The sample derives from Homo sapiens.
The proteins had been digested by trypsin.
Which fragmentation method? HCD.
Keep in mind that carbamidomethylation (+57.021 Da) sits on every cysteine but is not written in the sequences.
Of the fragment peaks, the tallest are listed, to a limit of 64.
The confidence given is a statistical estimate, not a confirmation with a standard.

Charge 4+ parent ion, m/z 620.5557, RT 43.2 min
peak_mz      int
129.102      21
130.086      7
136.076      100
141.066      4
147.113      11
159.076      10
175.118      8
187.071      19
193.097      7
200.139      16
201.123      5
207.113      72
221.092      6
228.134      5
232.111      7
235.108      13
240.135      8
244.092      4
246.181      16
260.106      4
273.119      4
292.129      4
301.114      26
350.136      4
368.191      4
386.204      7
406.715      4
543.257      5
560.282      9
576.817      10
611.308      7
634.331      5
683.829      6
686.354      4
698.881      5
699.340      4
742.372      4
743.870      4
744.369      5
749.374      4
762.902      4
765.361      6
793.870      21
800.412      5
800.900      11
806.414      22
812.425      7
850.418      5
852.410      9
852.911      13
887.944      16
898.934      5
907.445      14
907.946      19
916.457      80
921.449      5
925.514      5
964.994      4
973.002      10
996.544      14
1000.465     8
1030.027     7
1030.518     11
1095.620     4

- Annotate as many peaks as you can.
  147.113 → y1
246.181 → y2
576.817 → y9²⁺
634.331 → y10²⁺
762.902 → y12²⁺
806.414 → y13²⁺
887.944 → y14²⁺
916.457 → y15²⁺
611.308 → y15³⁺
973.002 → y16²⁺
1030.027 → y17²⁺
235.108 → b2
292.129 → b3
129.102 → y1-H2O
130.086 → y1-NH3
907.445 → y15-H2O²⁺
907.946 → y15-NH3²⁺
207.113 → a2
159.076 → GE-CO internal
187.071 → GE internal
193.097 → YG-CO internal
200.139 → NI-CO internal
221.092 → YG internal
228.134 → NI internal
244.092 → EN internal
301.114 → GEN internal
350.136 → YGE internal
136.076 → Imm-Y

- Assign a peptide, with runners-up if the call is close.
  AYGENIGYSEKDRFQGRFDVK (99%)